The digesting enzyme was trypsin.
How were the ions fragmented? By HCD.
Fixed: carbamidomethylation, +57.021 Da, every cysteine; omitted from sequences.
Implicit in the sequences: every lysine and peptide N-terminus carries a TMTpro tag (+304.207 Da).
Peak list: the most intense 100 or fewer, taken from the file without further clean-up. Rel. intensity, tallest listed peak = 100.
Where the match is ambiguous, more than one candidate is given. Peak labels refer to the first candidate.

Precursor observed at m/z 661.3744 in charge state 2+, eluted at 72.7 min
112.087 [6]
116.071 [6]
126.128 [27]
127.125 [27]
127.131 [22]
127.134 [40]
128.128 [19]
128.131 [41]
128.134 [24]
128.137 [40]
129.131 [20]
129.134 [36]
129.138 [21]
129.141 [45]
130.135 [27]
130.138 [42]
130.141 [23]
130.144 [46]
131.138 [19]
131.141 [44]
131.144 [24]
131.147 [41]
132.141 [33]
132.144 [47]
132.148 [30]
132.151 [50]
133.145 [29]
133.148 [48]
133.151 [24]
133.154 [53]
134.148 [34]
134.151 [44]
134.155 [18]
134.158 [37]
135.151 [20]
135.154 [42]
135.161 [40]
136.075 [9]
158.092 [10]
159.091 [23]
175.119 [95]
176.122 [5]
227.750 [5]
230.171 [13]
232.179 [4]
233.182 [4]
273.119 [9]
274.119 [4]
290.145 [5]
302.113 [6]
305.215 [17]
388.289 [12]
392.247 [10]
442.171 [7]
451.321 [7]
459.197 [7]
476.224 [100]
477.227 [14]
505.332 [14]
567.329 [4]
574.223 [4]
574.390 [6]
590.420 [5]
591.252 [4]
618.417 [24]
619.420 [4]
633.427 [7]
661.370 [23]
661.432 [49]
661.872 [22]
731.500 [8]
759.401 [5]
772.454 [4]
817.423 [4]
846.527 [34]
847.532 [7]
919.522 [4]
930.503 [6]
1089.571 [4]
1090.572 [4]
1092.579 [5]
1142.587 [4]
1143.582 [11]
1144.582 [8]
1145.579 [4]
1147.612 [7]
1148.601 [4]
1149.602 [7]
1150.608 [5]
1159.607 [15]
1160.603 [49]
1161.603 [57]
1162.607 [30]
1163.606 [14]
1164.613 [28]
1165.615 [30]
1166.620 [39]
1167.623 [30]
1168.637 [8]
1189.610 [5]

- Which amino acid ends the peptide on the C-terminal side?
  R (arginine).

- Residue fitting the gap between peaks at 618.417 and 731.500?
  Between the peaks lies a gap of 113.083, matching leucine or isoleucine (L/I), for which the residue mass is 113.084.

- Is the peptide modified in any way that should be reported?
  No modifications to list.

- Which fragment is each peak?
  y_3 = 476.224; y_1 = 175.119; reporter = 133.154; reporter = 132.151; reporter = 133.148; reporter = 132.144; reporter = 130.144; reporter = 129.141; reporter = 131.141; reporter = 134.151; reporter = 130.138; reporter = 135.154; reporter = 131.147; reporter = 128.131; reporter = 135.161; reporter = 127.134; reporter = 128.137; reporter = 134.158; reporter = 129.134; b_5 = 846.527; reporter = 134.148; reporter = 132.141; reporter = 132.148; reporter = 133.145; reporter = 126.128; reporter = 127.125; reporter = 130.135; reporter = 131.144; reporter = 128.134; b_3 = 618.417; reporter = 133.151; reporter = 130.141; immonium W = 159.091; reporter = 127.131; reporter = 129.138; reporter = 129.131; reporter = 135.151; reporter = 128.128; reporter = 131.138; reporter = 134.155; whole tag = 305.215; y_3 M+1 = 477.227; b_2 = 505.332; b_1 = 392.247; y_1-NH3 = 158.092; y_2-NH3 = 273.119; b_4 = 731.500; b_5 M+1 = 847.532; y_3-NH3 = 459.197; y_7 = 930.503; immonium R-NH3 = 112.087; internal DW = 302.113; y_2 = 290.145; a_3 = 590.420; y_1 M+1 = 176.122; y_4 = 591.252; y_6 = 817.423; b_3 M+1 = 619.420; internal DW-CO = 274.119; y_4-NH3 = 574.223

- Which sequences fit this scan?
    SLLLDWDR: 99%

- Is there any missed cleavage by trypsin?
  It has none.

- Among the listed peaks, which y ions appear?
  y1, y2, y3, y4, y6 and y7.

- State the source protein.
  DNA topoisomerase 3-beta-1 (TOP3B, O95985), residues 254 to 261.

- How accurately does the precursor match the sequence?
  The calculated m/z equals 661.3754; accordingly, the error equals -1.5 ppm.